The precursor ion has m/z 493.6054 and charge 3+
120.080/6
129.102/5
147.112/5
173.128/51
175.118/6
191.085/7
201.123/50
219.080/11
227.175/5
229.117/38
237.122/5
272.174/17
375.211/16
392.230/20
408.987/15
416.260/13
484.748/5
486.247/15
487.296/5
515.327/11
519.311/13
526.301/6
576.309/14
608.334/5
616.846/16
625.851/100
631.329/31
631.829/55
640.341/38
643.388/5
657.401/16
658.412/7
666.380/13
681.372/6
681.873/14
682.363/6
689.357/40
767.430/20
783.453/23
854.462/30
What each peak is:
y1	175.118
a2	201.123
b2	229.117
y4	416.260
y5	515.327
y10++	526.301
y12-H2O++	616.846
y12++	625.851
y6	643.388
y13-H2O++	681.372
Candidate peptides:
1. VQ(+0.98)AQGHTLQVAGLR (confidence 0.90)
PTMs: deamidation on Q2; Formula: C63H107N21O20; Calculated monoisotopic mass: 1477.8001 Da; Error: -3.9 ppm; Matched intensity: 33%; Protein's organism: Homo sapiens

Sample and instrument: Origin (species): Homo sapiens. Cleaved with trypsin. Fragmentation by HCD.